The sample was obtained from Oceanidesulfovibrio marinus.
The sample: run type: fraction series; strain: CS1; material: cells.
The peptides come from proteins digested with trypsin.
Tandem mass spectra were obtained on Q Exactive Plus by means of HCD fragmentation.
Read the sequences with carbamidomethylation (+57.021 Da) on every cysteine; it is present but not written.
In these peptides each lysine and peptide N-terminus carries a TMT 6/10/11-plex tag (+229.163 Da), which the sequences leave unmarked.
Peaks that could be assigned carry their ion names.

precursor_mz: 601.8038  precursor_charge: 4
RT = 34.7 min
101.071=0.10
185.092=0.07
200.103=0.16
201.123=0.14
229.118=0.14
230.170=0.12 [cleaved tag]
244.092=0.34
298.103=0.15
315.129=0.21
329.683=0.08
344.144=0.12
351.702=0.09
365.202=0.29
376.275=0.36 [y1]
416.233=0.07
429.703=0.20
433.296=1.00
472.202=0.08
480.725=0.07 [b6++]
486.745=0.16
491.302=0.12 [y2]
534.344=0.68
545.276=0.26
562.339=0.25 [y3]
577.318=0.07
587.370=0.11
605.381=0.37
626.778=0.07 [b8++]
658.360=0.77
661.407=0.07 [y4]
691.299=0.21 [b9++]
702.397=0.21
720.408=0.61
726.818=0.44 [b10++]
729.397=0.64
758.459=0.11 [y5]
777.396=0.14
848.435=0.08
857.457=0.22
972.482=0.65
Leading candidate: AMEFDHYEEAPPPVADK
Match probability: 99%
Lower-ranked matches: none
PTMs: only the fixed ones; Calculated monoisotopic mass: 2403.1822 Da; Mass error: +1.6 ppm; Explained intensity: 18%; Cleavages seen: 9 of 16; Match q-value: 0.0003; Taxon: Oceanidesulfovibrio marinus; Order not shown by the fragments: A1-H6, Y7-E8